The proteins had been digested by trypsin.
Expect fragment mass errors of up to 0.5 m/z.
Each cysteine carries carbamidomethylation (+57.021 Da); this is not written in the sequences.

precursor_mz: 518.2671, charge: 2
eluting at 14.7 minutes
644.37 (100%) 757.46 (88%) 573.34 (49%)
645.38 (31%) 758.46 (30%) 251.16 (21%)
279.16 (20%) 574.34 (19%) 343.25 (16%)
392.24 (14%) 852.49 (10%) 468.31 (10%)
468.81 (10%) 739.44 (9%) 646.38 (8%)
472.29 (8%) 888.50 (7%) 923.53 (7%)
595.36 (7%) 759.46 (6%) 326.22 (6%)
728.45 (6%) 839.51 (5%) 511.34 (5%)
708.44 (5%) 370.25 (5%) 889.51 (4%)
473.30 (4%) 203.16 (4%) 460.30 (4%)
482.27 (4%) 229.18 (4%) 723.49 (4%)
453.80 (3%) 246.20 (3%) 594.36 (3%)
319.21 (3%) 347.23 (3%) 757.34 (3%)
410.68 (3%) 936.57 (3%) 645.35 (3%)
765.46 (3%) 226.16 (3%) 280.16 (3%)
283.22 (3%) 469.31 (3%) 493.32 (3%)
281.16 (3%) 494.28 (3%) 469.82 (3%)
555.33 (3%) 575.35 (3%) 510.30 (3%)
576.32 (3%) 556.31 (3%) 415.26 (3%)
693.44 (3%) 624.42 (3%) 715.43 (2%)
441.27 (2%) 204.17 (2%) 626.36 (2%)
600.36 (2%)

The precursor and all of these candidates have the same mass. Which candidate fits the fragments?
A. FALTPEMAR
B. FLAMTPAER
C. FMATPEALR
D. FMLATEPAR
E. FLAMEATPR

D, which is FMLATEPAR.

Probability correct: 0.99
Peak annotations: 644.37 is y6; 757.46 is y7; 573.34 is y5; 758.46 is y7 isotope; 251.16 is a2; 279.16 is b2; 574.34 is y5 isotope; 343.25 is y3; 392.24 is b3; 739.44 is y7-H2O; 472.29 is y4; 888.50 is y8; 326.22 is y3-NH3; 889.51 is y8 isotope; 229.18 is y2-NH3; 246.20 is y2; 645.35 is y6 isotope; 555.33 is y5-H2O; 693.44 is b6; 626.36 is y6-H2O